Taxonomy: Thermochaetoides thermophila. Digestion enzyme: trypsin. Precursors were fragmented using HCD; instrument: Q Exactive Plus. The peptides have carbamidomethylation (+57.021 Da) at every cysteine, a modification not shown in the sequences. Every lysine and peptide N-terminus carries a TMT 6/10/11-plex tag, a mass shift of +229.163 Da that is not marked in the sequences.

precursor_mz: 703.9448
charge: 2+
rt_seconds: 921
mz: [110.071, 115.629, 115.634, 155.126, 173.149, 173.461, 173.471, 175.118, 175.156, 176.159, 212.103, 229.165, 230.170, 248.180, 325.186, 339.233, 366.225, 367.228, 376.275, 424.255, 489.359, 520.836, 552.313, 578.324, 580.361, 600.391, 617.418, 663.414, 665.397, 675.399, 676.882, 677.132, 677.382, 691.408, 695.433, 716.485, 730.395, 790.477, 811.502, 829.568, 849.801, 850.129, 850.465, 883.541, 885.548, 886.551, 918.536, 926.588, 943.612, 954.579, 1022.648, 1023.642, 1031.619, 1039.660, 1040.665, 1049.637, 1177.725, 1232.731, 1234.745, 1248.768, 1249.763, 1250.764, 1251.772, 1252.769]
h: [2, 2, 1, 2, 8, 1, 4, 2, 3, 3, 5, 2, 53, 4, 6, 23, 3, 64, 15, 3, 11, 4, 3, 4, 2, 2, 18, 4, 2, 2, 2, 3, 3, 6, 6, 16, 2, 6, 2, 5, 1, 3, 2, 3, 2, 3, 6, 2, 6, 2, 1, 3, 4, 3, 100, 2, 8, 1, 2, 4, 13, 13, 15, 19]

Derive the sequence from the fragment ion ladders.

In neutral form, the 2+ precursor at m/z 703.9448 has a mass of 1405.875 Da.

y ladder (C-terminus first), start = water + proton (19.018):
y1 376.275: +357.257 = K(+229.16)
y2 489.359: +113.084 = L/I
y3 617.418: +128.059 = Q
y4 716.485: +99.067 = V
y5 829.568: +113.083 = L/I
y6 943.612: +114.044 = N
y7 1040.665: +97.053 = P
From the last y ion up to MH+: 366.22 = H with the terminal +229.16

The b series goes from the N-terminus, and its starting value is a proton (1.007):
b1 367.228: +366.221 = H with the terminal +229.16
b3 578.324: +211.096 = a mass that would fit N + P
b4 691.408: +113.084 = L/I
b5 790.477: +99.069 = V
b6 918.536: +128.059 = Q
b7 1031.619: +113.083 = L/I
From the last b ion to the whole peptide (MH+, less water): 357.25 = K(+229.16)

Peptide: HPNIVQLK | calculated mass: 1405.881 Da. The masses do not tell L from I, so that choice is not read from the ladders.

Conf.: high
Peak assignments: y1 +K (376.275), y2 +L (489.359), y3 +Q (617.418), y4 +V (716.485), y5 +I (829.568), y6 +N (943.612), y7 +P (1040.665), y7^2 (520.836), b1 +H (367.228), b3 +PN (578.324), b4 +I (691.408), b5 +V (790.477), b6 +Q (918.536), b7 +L (1031.619), y3-17 (600.391), y6-17 (926.588), y7-17 (1023.642), a1 (339.233), a4 (663.414), parent-17^2 (695.433), internal PN (212.103), internal PNI (325.186), internal PNIV (424.255), internal PNIVQ (552.313), internal PNIVQL (665.397), imm(H) (110.071), tag ion (230.170)